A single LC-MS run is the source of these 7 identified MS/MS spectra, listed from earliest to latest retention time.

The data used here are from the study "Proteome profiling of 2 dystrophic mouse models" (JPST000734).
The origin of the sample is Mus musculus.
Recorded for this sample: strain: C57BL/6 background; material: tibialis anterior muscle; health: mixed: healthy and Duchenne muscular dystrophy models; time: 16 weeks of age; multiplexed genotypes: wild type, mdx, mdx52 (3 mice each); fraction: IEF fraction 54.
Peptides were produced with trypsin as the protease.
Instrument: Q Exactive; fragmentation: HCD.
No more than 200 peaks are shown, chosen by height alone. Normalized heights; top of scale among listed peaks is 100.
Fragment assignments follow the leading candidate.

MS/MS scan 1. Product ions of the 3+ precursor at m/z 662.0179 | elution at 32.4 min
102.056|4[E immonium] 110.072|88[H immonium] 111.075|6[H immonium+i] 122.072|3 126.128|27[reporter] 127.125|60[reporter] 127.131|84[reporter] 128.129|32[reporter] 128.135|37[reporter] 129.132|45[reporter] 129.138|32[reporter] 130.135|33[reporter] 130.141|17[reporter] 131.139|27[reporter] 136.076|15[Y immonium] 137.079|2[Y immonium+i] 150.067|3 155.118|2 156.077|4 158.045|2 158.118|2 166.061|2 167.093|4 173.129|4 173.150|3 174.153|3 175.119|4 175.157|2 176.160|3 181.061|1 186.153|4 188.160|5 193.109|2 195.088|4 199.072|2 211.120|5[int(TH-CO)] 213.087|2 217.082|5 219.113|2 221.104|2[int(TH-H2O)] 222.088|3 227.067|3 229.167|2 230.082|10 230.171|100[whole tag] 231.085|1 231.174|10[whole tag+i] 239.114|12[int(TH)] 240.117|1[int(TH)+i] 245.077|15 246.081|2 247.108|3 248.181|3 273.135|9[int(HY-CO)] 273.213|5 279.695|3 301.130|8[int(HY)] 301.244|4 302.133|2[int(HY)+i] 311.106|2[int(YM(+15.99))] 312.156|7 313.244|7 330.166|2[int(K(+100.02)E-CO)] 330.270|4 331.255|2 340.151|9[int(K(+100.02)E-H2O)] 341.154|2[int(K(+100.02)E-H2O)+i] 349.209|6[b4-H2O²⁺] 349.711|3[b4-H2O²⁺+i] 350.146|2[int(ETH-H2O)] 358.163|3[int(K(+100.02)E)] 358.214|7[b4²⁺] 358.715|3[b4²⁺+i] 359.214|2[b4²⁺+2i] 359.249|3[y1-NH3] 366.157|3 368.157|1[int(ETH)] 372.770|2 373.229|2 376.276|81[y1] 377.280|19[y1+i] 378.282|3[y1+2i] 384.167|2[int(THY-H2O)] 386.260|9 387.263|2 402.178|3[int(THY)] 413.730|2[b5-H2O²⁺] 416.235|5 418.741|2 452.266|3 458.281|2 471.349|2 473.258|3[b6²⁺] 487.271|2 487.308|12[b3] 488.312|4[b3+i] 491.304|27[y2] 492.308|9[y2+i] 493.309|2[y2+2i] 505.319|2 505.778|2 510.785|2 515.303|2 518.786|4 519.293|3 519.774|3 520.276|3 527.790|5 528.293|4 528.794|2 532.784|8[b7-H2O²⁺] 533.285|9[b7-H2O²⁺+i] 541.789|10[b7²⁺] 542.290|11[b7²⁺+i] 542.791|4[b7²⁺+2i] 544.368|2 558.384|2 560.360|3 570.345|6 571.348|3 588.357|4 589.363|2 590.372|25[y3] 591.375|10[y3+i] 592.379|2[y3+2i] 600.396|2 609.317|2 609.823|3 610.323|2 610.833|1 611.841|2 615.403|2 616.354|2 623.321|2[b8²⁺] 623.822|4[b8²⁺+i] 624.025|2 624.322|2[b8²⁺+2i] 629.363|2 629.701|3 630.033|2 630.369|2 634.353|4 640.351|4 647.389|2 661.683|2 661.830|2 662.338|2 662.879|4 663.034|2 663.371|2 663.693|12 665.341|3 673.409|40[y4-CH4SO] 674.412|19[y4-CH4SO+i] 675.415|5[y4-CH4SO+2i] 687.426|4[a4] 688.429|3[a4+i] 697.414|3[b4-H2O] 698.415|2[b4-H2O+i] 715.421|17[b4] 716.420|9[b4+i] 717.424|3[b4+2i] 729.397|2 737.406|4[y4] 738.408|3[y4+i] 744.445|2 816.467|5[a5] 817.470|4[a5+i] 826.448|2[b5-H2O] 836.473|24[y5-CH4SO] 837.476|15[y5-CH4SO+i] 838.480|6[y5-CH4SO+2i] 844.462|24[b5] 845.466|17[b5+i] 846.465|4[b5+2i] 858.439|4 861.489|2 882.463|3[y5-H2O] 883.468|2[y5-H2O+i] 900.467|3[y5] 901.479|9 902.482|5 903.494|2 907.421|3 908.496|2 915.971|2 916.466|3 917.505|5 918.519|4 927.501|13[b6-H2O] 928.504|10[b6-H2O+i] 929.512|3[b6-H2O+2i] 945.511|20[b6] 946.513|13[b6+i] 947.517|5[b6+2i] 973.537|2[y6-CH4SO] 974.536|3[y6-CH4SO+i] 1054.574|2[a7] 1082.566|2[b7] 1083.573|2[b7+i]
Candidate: (+229.16)-GSIK(+100.02)ETHYM(+15.99)VDK(+229.16) selected as M+2
Estimated probability: 90%
Formula: C81[13C]8H142N18[15N]2O28S | Protein's organism: Mus musculus | Observed mass: 1983.032 Da (M+2 peak)

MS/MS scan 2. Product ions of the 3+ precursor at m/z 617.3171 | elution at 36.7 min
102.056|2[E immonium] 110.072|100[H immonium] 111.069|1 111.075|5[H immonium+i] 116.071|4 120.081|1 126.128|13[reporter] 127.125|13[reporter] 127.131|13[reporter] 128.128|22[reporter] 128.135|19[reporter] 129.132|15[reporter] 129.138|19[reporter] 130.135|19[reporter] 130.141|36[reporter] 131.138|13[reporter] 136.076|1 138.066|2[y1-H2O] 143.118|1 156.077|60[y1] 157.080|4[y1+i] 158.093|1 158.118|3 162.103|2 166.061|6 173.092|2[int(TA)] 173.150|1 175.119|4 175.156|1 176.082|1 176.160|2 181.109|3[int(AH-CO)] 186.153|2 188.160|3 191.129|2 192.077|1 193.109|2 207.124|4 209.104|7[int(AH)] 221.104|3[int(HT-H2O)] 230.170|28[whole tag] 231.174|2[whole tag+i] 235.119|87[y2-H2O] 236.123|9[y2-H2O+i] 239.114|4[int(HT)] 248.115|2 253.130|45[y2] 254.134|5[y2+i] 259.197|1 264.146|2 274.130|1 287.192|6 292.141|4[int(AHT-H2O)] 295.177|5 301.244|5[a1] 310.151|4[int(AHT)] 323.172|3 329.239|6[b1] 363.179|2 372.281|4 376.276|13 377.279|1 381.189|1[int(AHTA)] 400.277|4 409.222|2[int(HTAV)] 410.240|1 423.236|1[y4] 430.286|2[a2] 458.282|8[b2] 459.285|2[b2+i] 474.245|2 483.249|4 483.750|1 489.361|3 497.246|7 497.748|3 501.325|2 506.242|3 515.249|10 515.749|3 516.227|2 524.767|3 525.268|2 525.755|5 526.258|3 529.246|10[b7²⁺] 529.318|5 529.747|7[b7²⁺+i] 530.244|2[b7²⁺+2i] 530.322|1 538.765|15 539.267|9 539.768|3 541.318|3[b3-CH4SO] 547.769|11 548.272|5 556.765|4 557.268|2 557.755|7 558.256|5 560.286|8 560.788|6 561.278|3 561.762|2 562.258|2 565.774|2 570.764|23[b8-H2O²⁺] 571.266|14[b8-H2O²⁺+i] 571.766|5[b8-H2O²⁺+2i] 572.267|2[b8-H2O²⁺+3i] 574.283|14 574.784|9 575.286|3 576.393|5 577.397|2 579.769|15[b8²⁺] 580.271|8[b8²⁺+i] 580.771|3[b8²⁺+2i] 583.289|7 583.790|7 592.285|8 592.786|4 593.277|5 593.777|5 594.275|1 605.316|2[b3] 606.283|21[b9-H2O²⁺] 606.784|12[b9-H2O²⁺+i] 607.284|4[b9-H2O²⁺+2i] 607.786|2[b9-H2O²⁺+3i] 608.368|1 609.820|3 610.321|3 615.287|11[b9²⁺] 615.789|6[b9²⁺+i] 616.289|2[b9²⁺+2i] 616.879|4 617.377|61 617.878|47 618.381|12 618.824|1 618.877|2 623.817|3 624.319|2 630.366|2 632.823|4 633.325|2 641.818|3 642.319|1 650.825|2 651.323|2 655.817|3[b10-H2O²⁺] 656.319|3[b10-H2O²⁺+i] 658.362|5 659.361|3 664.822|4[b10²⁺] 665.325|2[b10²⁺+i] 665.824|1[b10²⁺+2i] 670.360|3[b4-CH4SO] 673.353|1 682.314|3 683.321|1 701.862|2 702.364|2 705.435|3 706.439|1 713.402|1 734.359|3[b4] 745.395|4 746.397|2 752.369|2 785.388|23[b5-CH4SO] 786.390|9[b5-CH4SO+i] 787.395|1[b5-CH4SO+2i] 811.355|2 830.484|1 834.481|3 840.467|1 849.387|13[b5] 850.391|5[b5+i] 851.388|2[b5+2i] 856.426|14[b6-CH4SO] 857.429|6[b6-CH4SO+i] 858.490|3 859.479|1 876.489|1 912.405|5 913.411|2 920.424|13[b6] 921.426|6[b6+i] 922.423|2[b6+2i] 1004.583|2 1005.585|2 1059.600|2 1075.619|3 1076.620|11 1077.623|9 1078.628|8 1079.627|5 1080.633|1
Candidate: (+229.16)-VEM(+15.99)EDAHTAVVGIPH
Estimated probability: 99%
Formula: C77[13C]4H129N20[15N]O26S | Protein's organism: Mus musculus | Observed mass: 1848.929 Da

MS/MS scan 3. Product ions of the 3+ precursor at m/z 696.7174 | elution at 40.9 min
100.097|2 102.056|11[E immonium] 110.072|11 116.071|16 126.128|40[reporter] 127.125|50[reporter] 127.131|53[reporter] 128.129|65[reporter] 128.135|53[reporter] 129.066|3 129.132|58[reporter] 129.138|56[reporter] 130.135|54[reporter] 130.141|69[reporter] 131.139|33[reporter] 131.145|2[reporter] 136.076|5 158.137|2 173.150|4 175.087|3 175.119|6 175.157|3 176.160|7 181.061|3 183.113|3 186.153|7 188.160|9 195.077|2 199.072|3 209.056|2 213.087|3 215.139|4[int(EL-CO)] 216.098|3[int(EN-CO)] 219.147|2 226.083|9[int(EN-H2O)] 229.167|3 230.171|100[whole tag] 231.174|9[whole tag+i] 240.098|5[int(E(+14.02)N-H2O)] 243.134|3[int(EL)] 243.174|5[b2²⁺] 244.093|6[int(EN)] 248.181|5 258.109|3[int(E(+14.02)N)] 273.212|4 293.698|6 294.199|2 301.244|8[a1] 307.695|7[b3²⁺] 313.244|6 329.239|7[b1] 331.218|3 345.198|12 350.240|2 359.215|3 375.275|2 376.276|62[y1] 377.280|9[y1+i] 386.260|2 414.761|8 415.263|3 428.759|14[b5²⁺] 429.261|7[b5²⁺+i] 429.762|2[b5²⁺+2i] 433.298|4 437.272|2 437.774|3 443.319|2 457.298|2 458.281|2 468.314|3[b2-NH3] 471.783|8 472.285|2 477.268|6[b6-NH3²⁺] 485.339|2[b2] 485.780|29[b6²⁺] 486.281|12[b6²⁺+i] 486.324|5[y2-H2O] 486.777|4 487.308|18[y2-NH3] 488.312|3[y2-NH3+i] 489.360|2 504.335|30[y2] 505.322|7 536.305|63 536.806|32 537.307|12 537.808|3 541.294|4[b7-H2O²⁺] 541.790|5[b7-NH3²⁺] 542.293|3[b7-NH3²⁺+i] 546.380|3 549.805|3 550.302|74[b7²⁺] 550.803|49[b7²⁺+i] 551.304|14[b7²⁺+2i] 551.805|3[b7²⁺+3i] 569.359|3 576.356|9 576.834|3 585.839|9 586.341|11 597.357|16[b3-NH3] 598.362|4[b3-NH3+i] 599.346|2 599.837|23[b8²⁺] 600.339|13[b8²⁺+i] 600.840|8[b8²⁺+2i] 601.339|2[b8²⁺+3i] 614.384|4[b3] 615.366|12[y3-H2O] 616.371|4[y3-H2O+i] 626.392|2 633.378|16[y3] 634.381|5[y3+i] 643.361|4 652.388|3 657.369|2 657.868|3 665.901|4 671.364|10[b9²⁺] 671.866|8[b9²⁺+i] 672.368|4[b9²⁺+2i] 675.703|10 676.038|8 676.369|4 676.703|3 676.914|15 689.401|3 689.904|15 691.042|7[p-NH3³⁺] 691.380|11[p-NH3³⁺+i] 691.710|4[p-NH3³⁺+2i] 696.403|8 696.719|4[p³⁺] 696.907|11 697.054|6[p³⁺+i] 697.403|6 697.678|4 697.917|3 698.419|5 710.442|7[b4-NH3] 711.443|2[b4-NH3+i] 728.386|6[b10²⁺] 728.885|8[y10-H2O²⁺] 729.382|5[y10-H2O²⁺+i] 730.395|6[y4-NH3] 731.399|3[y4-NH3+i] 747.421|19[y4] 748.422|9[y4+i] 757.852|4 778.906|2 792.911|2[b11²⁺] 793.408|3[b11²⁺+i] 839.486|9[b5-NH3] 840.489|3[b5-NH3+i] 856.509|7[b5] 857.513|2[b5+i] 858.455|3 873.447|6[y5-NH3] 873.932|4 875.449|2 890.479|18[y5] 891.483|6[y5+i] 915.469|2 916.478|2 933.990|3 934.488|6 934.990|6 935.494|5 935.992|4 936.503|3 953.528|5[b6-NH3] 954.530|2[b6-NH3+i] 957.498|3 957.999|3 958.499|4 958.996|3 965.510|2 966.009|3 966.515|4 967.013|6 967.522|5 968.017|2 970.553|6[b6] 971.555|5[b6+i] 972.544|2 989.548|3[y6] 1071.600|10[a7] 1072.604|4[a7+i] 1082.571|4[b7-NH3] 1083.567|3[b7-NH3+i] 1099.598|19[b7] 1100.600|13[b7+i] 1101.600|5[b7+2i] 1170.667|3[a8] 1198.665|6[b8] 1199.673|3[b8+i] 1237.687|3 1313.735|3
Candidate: (+229.16)-VRELENEVE(+14.02)NEQK(+229.16)
Estimated probability: 90%
Formula: C83[13C]8H152N22[15N]2O31 | Protein's organism: Mus musculus | Observed mass: 2087.130 Da

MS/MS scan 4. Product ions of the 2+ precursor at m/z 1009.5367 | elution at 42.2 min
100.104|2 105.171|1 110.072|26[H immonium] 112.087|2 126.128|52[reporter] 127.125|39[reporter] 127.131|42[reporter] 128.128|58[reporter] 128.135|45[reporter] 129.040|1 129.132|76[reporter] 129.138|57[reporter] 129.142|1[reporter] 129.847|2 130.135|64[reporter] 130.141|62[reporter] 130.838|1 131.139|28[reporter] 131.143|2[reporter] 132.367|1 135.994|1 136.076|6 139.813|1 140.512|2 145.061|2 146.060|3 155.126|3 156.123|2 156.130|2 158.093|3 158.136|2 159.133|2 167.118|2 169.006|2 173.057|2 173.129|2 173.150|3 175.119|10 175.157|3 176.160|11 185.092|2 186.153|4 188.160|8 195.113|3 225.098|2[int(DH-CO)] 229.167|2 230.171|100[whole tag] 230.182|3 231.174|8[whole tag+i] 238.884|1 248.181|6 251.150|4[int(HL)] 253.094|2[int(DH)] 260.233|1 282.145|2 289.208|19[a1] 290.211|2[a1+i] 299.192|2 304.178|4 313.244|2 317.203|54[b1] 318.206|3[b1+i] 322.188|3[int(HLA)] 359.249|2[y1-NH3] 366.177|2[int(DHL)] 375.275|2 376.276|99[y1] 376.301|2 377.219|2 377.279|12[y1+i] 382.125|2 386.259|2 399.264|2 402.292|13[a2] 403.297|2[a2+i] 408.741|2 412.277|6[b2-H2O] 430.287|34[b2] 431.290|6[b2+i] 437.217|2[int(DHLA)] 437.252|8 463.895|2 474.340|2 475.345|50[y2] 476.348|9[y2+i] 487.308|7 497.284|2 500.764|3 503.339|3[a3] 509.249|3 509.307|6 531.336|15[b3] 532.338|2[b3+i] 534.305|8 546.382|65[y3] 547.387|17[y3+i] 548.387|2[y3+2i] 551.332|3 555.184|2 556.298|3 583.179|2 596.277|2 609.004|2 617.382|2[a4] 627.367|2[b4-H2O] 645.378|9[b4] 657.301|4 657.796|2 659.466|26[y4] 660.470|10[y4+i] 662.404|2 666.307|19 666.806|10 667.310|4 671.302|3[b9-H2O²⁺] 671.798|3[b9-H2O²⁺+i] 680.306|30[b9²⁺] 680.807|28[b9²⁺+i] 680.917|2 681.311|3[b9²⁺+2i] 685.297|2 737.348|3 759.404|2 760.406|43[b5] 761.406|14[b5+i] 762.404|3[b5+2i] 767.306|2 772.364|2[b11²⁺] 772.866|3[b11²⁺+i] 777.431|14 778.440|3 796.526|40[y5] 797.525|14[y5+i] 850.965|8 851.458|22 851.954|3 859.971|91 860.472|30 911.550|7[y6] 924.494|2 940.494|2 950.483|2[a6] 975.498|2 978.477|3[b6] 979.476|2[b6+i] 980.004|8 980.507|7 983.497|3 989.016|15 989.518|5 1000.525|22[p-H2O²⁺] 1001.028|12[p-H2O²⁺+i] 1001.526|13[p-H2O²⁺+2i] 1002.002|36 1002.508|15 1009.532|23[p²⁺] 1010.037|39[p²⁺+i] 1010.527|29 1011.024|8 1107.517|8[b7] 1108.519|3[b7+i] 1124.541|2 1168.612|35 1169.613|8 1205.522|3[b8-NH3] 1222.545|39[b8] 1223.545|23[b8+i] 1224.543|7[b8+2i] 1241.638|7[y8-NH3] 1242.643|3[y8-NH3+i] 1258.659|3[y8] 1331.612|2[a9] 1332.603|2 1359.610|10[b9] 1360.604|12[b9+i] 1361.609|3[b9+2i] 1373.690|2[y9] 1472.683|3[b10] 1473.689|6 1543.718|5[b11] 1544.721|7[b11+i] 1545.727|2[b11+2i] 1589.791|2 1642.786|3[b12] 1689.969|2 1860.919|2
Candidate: (+229.16)-SLTNDW(+31.99)EDHLAVK(+229.16)
Estimated probability: 90%
Formula: C83[13C]8H142N20[15N]2O29 | Protein's organism: Mus musculus | Observed mass: 2017.059 Da

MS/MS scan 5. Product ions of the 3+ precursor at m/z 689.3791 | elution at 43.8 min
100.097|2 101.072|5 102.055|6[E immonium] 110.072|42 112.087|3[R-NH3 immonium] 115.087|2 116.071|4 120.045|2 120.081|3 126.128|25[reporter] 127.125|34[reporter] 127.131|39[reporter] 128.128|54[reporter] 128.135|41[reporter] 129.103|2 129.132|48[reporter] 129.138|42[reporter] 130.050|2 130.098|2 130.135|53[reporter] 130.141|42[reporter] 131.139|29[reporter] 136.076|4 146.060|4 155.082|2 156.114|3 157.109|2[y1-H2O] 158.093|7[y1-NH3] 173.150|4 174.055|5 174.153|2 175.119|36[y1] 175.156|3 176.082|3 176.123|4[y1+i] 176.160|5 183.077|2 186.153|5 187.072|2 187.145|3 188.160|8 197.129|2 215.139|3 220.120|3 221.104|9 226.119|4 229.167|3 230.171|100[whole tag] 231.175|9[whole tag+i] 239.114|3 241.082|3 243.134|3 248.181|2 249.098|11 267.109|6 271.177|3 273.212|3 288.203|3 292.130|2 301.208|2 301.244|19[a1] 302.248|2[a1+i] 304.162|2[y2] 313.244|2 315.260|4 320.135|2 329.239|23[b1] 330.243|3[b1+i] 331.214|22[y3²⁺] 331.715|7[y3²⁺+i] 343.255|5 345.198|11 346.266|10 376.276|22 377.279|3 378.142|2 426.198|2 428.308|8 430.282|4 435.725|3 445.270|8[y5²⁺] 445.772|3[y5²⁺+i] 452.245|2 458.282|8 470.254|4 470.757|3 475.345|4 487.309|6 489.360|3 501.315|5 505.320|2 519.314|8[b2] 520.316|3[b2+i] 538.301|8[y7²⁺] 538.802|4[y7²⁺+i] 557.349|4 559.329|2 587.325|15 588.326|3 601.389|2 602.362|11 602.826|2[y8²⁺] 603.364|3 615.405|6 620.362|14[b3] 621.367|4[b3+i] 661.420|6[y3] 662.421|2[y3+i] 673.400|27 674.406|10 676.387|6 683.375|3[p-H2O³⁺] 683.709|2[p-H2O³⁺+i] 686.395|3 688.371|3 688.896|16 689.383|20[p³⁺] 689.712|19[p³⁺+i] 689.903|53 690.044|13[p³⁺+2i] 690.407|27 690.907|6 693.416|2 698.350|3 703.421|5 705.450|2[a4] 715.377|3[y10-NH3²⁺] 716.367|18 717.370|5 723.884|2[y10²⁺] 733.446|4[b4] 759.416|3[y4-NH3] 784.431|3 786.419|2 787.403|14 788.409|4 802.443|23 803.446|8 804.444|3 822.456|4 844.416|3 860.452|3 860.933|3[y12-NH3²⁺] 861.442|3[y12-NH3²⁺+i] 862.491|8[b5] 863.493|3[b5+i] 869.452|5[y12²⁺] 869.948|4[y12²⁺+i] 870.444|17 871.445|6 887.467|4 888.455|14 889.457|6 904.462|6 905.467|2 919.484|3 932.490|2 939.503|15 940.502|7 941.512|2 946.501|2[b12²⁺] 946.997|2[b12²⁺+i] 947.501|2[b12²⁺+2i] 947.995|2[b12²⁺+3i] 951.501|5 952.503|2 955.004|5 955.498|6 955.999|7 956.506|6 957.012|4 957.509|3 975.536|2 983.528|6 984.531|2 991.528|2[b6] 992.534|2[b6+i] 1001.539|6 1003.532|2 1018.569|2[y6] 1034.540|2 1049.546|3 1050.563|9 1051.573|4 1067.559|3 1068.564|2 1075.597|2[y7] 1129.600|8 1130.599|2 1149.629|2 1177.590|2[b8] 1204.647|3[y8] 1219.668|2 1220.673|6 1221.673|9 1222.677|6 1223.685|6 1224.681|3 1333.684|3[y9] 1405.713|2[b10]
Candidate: (+229.16)-VW(+3.99)TIEEGELDK(+229.16)ER
Estimated probability: 90%
Formula: C85[13C]8H150N20[15N]2O30 | Protein's organism: Mus musculus | Observed mass: 2065.115 Da

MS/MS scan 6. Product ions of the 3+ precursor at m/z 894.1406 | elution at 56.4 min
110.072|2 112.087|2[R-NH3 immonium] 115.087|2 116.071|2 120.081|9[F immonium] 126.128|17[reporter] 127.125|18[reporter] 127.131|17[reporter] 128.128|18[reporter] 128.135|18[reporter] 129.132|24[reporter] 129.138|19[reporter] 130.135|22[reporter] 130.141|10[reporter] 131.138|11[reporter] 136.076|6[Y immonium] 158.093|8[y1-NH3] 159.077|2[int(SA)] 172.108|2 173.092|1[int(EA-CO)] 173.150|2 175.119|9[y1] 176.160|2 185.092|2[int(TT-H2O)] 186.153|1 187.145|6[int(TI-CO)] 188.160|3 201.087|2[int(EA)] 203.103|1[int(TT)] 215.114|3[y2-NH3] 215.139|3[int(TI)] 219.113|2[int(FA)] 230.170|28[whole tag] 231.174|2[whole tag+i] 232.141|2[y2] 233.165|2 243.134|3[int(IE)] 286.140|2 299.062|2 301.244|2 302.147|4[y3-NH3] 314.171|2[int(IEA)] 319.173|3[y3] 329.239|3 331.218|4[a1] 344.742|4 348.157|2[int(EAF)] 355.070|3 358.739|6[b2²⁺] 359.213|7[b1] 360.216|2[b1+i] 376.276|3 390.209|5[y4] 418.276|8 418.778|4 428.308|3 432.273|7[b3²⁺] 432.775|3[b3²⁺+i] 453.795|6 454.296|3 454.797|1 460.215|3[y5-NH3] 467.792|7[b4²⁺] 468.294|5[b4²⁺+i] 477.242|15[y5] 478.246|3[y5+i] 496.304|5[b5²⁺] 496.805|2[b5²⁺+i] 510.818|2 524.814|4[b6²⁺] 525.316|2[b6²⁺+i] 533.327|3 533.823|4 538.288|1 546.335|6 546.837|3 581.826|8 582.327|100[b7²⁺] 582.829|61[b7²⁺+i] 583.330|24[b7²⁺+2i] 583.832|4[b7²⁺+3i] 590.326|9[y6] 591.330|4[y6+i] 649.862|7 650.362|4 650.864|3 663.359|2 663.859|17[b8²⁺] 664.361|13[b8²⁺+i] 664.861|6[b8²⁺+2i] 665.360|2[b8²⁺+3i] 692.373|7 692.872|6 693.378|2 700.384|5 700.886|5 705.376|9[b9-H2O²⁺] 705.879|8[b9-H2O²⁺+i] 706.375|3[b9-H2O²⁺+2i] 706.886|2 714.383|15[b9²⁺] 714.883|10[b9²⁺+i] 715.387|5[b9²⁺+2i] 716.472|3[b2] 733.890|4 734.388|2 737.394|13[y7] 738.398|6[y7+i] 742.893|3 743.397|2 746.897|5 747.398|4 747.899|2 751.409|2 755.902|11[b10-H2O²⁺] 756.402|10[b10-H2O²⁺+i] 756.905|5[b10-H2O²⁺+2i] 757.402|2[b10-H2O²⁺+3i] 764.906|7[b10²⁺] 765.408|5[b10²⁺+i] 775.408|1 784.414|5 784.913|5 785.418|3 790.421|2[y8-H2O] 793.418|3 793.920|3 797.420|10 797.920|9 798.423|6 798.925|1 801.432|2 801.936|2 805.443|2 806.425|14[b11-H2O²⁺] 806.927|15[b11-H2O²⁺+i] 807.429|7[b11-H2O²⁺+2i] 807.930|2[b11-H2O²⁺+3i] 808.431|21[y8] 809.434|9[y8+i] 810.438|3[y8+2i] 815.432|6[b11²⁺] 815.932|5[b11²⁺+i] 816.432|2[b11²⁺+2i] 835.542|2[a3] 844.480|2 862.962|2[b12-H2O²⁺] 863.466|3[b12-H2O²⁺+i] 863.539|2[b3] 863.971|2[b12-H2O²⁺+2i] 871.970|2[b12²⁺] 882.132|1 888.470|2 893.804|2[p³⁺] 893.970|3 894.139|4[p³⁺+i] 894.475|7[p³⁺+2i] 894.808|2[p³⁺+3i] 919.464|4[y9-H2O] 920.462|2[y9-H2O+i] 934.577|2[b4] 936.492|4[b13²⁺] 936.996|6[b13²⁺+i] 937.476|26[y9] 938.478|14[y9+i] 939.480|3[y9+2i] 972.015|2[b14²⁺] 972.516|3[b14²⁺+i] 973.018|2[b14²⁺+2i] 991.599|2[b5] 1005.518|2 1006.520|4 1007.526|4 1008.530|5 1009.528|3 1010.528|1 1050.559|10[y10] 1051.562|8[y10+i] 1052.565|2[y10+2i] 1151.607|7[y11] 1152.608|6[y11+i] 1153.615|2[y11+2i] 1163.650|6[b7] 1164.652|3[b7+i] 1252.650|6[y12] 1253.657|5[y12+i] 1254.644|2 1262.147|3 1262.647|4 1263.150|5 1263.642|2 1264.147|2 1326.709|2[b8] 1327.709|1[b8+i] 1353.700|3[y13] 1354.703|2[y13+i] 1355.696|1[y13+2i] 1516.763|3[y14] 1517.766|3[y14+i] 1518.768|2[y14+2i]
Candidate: (+229.16)-EK(+229.16)FAGGDYTTTIEAFISASGR selected as M+1
Estimated probability: 99%
Formula: C114[13C]8H189N27[15N]2O38 | Protein's organism: Mus musculus | Observed mass: 2679.400 Da (M+1 peak)

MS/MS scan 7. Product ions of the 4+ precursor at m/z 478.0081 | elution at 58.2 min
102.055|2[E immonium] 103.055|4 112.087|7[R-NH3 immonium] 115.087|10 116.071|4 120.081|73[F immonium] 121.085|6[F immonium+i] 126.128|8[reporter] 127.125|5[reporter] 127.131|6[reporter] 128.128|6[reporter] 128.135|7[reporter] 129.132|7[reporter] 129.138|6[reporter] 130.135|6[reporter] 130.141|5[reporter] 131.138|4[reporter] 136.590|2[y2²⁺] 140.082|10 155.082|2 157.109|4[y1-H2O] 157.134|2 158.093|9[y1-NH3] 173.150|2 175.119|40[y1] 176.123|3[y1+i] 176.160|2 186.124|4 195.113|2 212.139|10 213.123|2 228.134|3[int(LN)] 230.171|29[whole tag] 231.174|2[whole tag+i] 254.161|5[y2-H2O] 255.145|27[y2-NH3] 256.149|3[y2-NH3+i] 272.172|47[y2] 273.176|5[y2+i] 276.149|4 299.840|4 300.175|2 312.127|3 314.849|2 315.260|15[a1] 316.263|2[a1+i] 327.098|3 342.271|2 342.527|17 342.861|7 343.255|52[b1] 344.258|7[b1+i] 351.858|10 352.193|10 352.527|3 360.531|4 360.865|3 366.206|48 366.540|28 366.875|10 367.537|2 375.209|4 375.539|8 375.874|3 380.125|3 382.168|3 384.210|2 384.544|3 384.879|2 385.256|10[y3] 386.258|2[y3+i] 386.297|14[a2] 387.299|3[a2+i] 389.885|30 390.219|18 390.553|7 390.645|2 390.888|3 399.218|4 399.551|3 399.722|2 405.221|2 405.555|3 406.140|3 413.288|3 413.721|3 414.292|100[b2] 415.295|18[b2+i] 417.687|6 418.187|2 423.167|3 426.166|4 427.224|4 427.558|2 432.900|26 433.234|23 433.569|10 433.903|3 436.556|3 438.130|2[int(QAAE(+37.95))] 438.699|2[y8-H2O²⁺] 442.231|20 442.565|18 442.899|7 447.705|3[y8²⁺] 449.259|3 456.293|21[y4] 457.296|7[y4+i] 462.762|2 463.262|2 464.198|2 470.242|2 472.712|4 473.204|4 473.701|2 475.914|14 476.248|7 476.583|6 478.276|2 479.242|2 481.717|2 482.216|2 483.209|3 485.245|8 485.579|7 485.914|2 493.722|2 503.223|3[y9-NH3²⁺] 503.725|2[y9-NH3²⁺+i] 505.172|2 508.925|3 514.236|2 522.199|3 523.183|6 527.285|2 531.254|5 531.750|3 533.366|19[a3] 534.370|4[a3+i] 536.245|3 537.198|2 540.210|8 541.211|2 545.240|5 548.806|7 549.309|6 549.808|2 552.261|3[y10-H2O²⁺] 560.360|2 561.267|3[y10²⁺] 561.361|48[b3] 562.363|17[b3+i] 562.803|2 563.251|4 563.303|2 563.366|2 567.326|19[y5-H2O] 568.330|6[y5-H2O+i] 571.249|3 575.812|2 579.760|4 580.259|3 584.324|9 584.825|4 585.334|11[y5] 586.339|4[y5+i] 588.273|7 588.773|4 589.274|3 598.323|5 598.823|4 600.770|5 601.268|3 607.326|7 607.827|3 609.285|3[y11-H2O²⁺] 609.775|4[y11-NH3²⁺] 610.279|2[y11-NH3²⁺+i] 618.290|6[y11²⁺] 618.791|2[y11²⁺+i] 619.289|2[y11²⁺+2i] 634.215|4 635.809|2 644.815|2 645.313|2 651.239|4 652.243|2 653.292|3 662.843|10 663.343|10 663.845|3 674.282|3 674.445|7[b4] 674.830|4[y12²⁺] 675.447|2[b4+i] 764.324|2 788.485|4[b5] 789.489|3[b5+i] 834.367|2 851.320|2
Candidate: (+229.16)-LAFLNVQAAEEALPR with a calcium ion in place of two protons (+37.947 Da) (unlocalised)
Estimated probability: 90%
Protein's organism: Mus musculus | Observed mass: 1908.003 Da